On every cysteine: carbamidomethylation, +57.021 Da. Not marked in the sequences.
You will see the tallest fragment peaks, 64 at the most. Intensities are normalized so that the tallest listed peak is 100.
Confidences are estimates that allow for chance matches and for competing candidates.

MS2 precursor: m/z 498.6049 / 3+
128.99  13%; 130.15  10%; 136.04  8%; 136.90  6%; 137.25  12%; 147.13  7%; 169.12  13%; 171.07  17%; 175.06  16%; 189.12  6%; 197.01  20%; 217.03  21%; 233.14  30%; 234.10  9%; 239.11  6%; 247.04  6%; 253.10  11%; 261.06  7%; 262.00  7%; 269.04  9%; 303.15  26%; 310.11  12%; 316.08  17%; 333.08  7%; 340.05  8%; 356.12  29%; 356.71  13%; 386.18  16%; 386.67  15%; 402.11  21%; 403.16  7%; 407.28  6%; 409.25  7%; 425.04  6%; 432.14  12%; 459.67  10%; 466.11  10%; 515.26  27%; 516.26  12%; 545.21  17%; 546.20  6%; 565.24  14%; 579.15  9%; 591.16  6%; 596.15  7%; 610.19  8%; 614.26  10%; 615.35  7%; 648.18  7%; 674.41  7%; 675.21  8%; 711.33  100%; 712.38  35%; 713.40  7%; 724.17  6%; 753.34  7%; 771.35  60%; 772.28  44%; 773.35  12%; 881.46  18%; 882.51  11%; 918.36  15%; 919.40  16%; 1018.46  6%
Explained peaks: 175.06 = y(1); 303.15 = y(2); 432.14 = y(3); 545.21 = y(4); 771.35 = y(6); 386.18 = y(6)²⁺; 918.36 = y(7); 459.67 = y(7)²⁺; 340.05 = y(8)³⁺; 261.06 = b(2); 596.15 = b(10)²⁺; 753.34 = y(6)-H2O; 466.11 = b(8)-H2O²⁺; 233.14 = a(2); 546.20 = y(4) M+1
Suggested sequence: FLSEVFPELEKR
Probability: 0.99
Mods: none
Bond coverage: 8 of 11
Taxon: Trichodesmium erythraeum

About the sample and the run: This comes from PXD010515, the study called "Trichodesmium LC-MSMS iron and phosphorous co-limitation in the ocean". The sample originates from Trichodesmium erythraeum IMS101. Sample conditions: strain: IMS101. Digestion protease: trypsin. Which instrument? Orbitrap Fusion. MS2 resolution: low (0.5 m/z tolerance).